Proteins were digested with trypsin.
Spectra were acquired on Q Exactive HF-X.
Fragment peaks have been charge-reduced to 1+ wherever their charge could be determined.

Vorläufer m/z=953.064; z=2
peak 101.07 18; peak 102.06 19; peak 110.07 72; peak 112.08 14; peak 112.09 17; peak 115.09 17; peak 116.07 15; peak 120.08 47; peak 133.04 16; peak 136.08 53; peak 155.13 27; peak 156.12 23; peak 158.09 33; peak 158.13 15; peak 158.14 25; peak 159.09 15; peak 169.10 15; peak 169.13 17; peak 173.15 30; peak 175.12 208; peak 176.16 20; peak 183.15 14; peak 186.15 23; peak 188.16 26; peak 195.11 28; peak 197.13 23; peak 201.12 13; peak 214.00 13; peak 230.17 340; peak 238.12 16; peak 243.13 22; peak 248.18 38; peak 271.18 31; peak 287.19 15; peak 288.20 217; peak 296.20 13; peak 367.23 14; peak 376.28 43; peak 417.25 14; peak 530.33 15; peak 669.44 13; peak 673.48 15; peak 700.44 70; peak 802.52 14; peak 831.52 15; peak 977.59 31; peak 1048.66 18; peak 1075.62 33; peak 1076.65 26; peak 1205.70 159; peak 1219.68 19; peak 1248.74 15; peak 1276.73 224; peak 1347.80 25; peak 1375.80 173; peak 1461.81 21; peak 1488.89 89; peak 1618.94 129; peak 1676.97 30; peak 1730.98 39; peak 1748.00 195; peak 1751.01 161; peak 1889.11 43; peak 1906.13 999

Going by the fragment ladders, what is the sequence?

Precursor: m/z 953.064; charge: 2+; neutral mass: 1904.113 Da.

Series: y; read from: C-terminus; start: water plus a proton (19.018):
y1 175.12: +156.10 = R
y2 288.20: +113.08 = L/I
y3 417.25: +129.05 = E
y4 530.33: +113.08 = L/I
y6 700.44: +170.11 = a gap, perhaps A + V, or G + L/I
y ion 1075.62: +375.18 = a gap of unknown composition
y ion 1618.94: +543.32 = a gap, perhaps K(+229.16) + W
How far from the last y ion to MH+? 286.18 = G with the terminal +229.16

b ladder, starting at 1.007 for a proton, read from the N-terminus:
b1 287.19: +286.18 = G with the terminal +229.16
b ion 977.59: +690.40 = a gap of unknown composition
b ion 1076.65: +99.06 = V
b ion 1205.70: +129.05 = E
b ion 1276.73: +71.03 = A
b ion 1375.80: +99.07 = V
b ion 1488.89: +113.09 = L/I
Taking water and the last b ion from MH+ leaves 398.22 = a gap of unknown composition

Joining the ladders at b 977.59 and y 1075.62: 147.08 = F

These singly charged ions give only part of the sequence: [TMT6plex]-G[543.32]FVEAVLELR. Read L as L or I.

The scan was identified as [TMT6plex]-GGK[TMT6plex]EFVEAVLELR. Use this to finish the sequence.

Gap 543.32 -> GK[TMT6plex]E (543.322)
The peptide's calculated mass is 1904.114 Da.

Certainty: 99%
Interpreted peaks: 102.06 = imm(E), 112.09 = imm(R-NH3), 120.08 = imm(F), 158.09 = y1-NH3+, 175.12 = y1+, 230.17 = intact tag, 271.18 = y2-NH3+, 287.19 = b1+, 288.20 = y2+, 417.25 = y3+, 530.33 = y4+, 673.48 = a3+, 700.44 = y6+, 977.59 = b5+, 1048.66 = a6+, 1075.62 = y9+, 1076.65 = b6+, 1205.70 = b7+, 1248.74 = a8+, 1276.73 = b8+, 1347.80 = a9+, 1375.80 = b9+, 1488.89 = b10+, 1618.94 = y12+